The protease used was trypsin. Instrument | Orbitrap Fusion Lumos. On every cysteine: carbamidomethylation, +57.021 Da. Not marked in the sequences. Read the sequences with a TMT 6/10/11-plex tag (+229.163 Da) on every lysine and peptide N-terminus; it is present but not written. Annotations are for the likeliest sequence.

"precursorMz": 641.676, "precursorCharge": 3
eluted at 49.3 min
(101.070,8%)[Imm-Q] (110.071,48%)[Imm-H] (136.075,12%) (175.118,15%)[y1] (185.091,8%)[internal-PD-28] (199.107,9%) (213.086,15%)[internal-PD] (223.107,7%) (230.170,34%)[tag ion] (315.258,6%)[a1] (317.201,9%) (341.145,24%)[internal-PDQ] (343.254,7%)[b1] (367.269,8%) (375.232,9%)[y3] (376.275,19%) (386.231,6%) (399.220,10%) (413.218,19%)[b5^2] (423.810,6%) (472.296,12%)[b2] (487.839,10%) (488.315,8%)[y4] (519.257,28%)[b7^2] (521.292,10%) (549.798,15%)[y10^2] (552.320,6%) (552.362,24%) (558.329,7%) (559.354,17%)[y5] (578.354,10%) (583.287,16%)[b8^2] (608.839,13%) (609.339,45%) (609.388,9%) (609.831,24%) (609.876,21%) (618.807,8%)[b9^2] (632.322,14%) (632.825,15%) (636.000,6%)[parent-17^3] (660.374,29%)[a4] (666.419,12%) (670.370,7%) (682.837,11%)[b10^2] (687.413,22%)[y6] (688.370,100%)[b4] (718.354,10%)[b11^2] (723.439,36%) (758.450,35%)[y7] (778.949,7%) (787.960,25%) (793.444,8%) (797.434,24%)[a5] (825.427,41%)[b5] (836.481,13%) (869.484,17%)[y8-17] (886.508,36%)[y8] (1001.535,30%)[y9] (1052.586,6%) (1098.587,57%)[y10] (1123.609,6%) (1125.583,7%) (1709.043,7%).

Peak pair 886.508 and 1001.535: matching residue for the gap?
The distance between the peaks is 115.027, which fits the residue mass of aspartate (D), 115.027.

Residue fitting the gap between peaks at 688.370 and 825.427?
Taking the difference yields 137.057, in agreement with histidine (H), residue mass 137.059.

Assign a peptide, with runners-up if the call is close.
LESEHPDQAQAILSR (99%)

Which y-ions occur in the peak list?
y1, y3, y4, y5, y6, y7, y8, y9 and y10.

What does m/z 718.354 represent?
m/z 718.354 is assigned as b11^2, that is, the first 11 residues (LESEHPDQAQA), charge 2+.

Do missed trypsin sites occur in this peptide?
Count: 0.

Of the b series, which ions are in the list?
b1, b2, b4, b5, b7, b8, b9, b10 and b11.